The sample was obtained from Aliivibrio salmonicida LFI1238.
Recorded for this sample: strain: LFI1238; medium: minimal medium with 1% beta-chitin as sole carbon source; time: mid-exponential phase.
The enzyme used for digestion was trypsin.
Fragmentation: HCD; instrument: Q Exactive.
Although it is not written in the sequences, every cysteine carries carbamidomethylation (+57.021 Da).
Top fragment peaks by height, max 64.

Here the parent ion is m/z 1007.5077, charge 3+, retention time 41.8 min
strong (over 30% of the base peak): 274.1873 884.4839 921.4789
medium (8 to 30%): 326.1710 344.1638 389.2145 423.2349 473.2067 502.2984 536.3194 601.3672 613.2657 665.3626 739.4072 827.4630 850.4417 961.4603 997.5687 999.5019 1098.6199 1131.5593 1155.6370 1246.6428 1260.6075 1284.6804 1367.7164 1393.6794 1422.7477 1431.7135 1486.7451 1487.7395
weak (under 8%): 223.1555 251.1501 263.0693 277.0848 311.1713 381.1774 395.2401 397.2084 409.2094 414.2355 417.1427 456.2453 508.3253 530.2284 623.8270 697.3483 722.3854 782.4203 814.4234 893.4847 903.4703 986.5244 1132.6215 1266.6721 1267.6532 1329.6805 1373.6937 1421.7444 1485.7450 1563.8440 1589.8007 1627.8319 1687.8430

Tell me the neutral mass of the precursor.
That works out to 3019.501 Da: (m/z − 1.00728) × 3.

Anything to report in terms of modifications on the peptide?
Yes, the following: oxidation on M13 and oxidation on M16.

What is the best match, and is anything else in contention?
ATLHIEGQAPIDM(ox)PVM(ox)EGTIGPEVIDVR
Chance of being right: 99%

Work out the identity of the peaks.
y2 (274.1873), y3 (389.2145), y4 (502.2984), y5 (601.3672), y7 (827.4630), y7++ (414.2355), y8 (884.4839), y9 (997.5687), y10 (1098.6199), y11 (1155.6370), y12 (1284.6804), y13 (1431.7135), y15 (1627.8319), y15++ (814.4234), b4 (423.2349), b5 (536.3194), b6 (665.3626), b7 (722.3854), b8 (850.4417), b9 (921.4789), b12 (1246.6428), b12++ (623.8270), b13 (1393.6794), b13++ (697.3483), b15 (1589.8007), y12-H2O (1266.6721), y12-NH3 (1267.6532), y13-CH4SO (1367.7164), y15-CH4SO (1563.8440), y15-CH4SO++ (782.4203), b9-H2O (903.4703), b13-CH4SO (1329.6805), a4 (395.2401), a5 (508.3253), a9 (893.4847), internal-LH-CO (223.1555), internal-LH (251.1501), internal-DM(ox) (263.0693), internal-M(ox)E (277.0848), internal-PID (326.1710), internal-M(ox)PV (344.1638), internal-APID (397.2084), internal-PIDM(ox) (473.2067), internal-PVM(ox)EG (530.2284)

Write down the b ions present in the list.
b4, b5, b6, b7, b8, b9, b12, b13 and b15.

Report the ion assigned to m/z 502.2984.
Identity of m/z 502.2984: y4 - the last 4 residues (IDVR), charge 1+.

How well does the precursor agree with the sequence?
The calculated value is m/z 1007.5071, and the resulting error is +0.6 ppm.